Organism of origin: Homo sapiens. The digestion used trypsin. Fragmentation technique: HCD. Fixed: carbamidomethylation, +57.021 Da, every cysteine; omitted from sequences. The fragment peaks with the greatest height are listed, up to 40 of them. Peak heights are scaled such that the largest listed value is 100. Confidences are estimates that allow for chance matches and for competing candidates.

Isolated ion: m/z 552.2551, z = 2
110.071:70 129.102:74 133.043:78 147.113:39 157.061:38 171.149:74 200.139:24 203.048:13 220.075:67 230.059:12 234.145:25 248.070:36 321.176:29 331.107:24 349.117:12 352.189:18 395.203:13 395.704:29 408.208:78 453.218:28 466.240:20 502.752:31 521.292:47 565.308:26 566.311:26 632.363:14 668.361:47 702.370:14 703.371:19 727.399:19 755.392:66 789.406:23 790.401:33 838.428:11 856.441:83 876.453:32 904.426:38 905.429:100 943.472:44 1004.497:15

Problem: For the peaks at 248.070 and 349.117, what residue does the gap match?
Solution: Subtraction gives 101.047, which matches the residue mass of threonine (T) (101.048).

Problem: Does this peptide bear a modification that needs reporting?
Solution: No, none.

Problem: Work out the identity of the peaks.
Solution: 129.10 y1-H2O | 133.04 a1 | 147.11 y1 | 220.08 a2 | 230.06 b2-H2O | 234.15 y2 | 248.07 b2 | 321.18 y3 | 331.11 b3-H2O | 349.12 b3 | 408.21 y4 | 521.29 y5 | 668.36 y6 | 755.39 y7 | 838.43 y8-H2O | 856.44 y8 | 943.47 y9

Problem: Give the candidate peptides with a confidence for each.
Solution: CSTSFISSSK
Assignment confidence: 99%
Also possible: -